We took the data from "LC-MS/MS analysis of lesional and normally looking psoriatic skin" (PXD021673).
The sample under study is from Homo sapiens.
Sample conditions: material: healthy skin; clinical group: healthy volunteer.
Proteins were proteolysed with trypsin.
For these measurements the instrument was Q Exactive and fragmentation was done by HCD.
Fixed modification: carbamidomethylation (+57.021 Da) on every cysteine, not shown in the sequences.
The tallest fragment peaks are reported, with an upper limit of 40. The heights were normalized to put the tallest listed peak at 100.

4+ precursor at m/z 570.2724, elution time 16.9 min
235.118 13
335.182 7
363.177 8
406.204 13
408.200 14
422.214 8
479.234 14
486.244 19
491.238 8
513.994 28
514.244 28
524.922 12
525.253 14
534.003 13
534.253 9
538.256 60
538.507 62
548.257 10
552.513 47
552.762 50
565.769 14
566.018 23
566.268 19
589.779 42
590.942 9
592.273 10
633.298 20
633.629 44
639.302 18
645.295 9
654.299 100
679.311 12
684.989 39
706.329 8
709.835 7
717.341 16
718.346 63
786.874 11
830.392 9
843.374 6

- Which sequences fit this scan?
  AGPHQQSHKESARGQSGESSGR [firm, 99%]

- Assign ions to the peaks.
  654.299  y13^2+
718.346  y14^2+
538.507  y20^4+ isotope
538.256  y20^4+
552.762  y21^4+ isotope
552.513  y21^4+
589.779  y12^2+
684.989  y19^3+
514.244  y19^4+ isotope
513.994  y19^4+
566.018  precursor-17^4+
566.268  precursor-17^4+ isotope
486.244  b9^2+
639.302  y18^3+
717.341  y20^3+
479.234  y14^3+
565.769  precursor-18^4+
525.253  y15^3+ isotope
235.118  PH internal
406.204  y4
524.922  y15^3+
786.874  y15^2+
592.273  y6
645.295  y13-18^2+
830.392  y16^2+
363.177  b4
706.329  b7
491.238  b5
335.182  a4
709.835  y14-17^2+